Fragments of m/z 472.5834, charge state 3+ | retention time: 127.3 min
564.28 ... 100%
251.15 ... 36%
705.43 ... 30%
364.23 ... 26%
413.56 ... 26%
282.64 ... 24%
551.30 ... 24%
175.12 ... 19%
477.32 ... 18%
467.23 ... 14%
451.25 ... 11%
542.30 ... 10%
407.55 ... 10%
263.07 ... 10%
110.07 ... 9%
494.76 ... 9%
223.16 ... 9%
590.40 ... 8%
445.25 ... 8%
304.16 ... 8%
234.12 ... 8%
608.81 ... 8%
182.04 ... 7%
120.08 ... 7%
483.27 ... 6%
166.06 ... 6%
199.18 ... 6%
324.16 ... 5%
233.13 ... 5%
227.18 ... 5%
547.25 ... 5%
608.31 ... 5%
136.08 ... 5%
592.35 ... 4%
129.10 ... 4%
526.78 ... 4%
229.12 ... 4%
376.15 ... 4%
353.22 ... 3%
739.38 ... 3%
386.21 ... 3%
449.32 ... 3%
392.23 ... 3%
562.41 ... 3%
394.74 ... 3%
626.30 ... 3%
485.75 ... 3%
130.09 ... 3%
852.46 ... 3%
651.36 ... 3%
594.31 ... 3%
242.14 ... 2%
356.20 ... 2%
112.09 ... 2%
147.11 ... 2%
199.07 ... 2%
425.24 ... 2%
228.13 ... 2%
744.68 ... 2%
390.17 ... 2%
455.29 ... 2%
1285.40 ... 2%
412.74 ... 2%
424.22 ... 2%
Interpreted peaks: y1+ = 175.12 | y2+ = 304.16 | y3+ = 467.23 | y4+ = 564.28 | y4++ = 282.64 | b2+ = 251.15 | b3+ = 364.23 | b4+ = 477.32 | b5+ = 590.40 | b6+ = 705.43 | b6++ = 353.22 | b7+ = 852.46 | y4-NH3+ = 547.25 | a2+ = 223.16 | a4+ = 449.32 | a5+ = 562.41 | precursor-CH4SO+++ = 451.25 | internal LL-CO = 199.18 | internal LL = 227.18 | internal LD = 229.12 | internal DM[Oxidation] = 263.07 | internal LDM[Oxidation] = 376.15 | internal PYE = 390.17 | internal LLLD = 455.29 | immonium H = 110.07 | immonium R-NH3 = 112.09 | immonium Y = 136.08
Peptide: LHLLLDM[Oxidation]PYER [99%]
Modified residues: oxidation on M7
Formula: C64H102N16O18S
Monoisotopic mass: 1414.7279 Da
Error: +0.4 ppm
Matched intensity: 65%
Precursor neutral mass: 1414.728 Da

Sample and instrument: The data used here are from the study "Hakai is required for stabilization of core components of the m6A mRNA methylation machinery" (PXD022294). Taxonomy: Drosophila melanogaster. Sample details: strain: S2R+; material: cells; genotype: control knockdown (lacZ dsRNA). Digestion enzyme: trypsin. Fragment spectra were generated by HCD and measured on Q Exactive Plus.